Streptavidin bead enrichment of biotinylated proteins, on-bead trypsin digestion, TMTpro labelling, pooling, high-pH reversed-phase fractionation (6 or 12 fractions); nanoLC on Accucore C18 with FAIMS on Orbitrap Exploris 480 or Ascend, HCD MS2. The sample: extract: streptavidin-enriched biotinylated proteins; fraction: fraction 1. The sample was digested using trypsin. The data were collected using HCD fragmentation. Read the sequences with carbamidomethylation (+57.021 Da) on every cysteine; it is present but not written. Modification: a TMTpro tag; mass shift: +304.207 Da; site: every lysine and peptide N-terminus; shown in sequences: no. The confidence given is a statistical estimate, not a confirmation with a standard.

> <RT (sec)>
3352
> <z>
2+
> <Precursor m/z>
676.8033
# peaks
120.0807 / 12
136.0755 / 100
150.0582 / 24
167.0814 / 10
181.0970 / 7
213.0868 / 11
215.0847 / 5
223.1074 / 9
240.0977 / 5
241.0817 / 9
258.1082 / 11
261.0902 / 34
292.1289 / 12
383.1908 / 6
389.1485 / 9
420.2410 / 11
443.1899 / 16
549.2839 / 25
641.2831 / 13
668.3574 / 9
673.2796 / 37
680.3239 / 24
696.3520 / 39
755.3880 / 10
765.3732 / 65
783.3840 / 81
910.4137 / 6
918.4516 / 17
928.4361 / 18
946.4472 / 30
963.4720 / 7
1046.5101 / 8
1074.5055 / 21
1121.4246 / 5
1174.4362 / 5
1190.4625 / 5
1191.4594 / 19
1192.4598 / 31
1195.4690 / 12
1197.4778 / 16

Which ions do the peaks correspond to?
150.0582 y(1) +M
420.2410 b(1) +D
549.2839 b(2) +E
696.3520 b(3) +F
783.3840 b(4) +S
946.4472 b(5) +Y
1074.5055 b(6) +Q
261.0902 y(2)-18
389.1485 y(3)-18
765.3732 b(4)-18
928.4361 b(5)-18
668.3574 a(3)
755.3880 a(4)
918.4516 a(5)
1046.5101 a(6)
240.0977 int(QE-18)
258.1082 int(QE)
292.1289 int(YQ)
120.0807 F immonium
136.0755 Y immonium

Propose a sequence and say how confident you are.
* DEFSYQEM | 99%

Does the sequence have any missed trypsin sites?
It has none.